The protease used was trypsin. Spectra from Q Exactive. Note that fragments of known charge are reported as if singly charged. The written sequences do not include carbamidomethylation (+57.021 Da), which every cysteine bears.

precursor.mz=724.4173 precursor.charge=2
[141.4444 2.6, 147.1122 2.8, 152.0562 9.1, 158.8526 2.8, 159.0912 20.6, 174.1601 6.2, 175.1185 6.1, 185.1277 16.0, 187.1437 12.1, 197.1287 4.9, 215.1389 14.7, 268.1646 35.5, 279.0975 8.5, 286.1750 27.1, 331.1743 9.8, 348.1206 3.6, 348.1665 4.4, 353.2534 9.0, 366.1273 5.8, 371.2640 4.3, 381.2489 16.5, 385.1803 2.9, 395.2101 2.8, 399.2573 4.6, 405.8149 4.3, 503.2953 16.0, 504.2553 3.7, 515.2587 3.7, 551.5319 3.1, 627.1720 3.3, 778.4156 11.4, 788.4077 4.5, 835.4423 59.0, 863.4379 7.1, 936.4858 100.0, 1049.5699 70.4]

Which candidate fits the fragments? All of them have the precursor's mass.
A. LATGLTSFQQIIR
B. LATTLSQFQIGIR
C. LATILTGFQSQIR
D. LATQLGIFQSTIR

Candidate C: LATILTGFQSQIR.

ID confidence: very high, 99%
Ion assignments: y1 175.12; b2 185.13; internal TI-28 187.14; internal TI-18 197.13; internal TI 215.14; b3-18 268.16; b3 286.18; a4 371.26; b4-18 381.25; b4 399.26; y4 503.30; y6 778.42; y7 835.44; y8 936.49; y9 1049.57